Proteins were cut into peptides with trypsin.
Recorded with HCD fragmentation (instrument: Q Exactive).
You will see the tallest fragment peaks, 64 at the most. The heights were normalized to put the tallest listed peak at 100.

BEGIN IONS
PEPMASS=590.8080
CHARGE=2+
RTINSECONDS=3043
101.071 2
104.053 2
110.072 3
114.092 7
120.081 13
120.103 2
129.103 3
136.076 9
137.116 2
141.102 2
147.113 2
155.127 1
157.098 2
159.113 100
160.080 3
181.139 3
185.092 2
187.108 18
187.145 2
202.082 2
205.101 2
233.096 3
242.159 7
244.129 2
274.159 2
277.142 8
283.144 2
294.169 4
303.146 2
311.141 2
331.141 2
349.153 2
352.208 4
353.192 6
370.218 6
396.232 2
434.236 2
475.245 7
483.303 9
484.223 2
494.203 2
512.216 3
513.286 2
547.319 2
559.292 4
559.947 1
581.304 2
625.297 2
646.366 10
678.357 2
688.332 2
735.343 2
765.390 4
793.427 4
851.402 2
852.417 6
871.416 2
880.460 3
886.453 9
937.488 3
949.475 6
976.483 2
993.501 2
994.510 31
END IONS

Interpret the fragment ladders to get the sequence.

The precursor has m/z 590.8080 and charge 2+, which gives a neutral mass of 1179.601 Da.

y ions: C-terminus first, starting mass water plus a proton (19.018):
y1 155.127: +136.109 = K(+8.01)
y2 242.159: +87.032 = S
y3 370.218: +128.059 = Q
y4 483.303: +113.085 = L/I
y5 646.366: +163.063 = Y
y6 793.427: +147.061 = F
y7 880.460: +87.033 = S
y8 937.488: +57.028 = G
y9 994.510: +57.022 = G
Final y -> MH+: 186.10 = possibly W, or S + V

Beginning at a proton (1.007), read the b ions from the N-terminus:
b2 187.108: +186.101 = possibly S + V
b3 244.129: +57.021 = G

From these steps alone: [186.101 Da]GGSFYLQSK(+8.01). Each L may be isoleucine.

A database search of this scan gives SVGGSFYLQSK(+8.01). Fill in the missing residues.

- SV: calculated 186.100, observed 186.101
Total: 1179.602 Da calculated, 1179.601 Da from the precursor.

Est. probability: 0.99
Fragment ions: 155.127: y1, 242.159: y2, 370.218: y3, 483.303: y4, 646.366: y5, 793.427: y6, 880.460: y7, 937.488: y8, 994.510: y9, 187.108: b2, 244.129: b3, 137.116: y1-18, 352.208: y3-18, 353.192: y3-17, 283.144: b4-18, 159.113: a2, 129.103: int(VG-28), 157.098: int(VG), 202.082: int(GGS), 311.141: int(FY), 349.153: int(GGSF), 101.071: Imm-Q, 120.081: Imm-F, 136.076: Imm-Y